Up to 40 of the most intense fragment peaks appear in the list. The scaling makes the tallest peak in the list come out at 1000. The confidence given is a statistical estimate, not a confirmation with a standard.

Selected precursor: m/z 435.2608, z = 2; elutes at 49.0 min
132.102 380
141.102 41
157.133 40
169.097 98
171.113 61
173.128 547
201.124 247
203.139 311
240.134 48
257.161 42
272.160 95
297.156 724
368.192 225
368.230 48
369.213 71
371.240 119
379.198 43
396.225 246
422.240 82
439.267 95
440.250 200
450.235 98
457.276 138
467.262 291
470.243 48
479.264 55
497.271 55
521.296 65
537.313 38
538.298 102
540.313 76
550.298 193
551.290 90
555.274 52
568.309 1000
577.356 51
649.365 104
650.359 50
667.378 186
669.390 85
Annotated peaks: 568.309 b6, 297.156 internal-PAQ, 173.128 a2, 132.102 y1, 203.139 y2, 467.262 internal-PAQVA, 201.124 b2, 396.225 internal-PAQV, 368.192 internal-APAQ, 440.250 b5, 550.298 b6-H2O, 667.378 b7, 649.365 b7-H2O, 169.097 internal-AP, 272.160 b3, 669.390 y7, 422.240 b5-H2O, 540.313 a6, 369.213 b4, 171.113 internal-VA, 240.134 internal-APA, 141.102 internal-AP-CO
ID: TVAPAQVAL [99%]
PTMs: none
Monoisotopic mass: 868.5018 Da
Mass error: +6.0 ppm
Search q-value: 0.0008
From protein: Mesoderm induction early response protein 2 (MIER2, Q8N344)
Taxon: Homo sapiens

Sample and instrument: Sample: Homo sapiens. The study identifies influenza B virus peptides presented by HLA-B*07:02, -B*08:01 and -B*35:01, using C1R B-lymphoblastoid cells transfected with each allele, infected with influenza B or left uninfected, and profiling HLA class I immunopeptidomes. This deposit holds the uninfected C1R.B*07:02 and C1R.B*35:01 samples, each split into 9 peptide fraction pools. Recorded for this sample: strain: C1R.B*35:01; material: B-lymphoblastoid cells; genotype: transfected with HLA-B*35:01; treatment: uninfected; extract: HLA class I peptides immunopurified with W6/32 antibody; fraction: pool 5. No protease was used to prepare these peptides. Analysis was carried out on Q Exactive.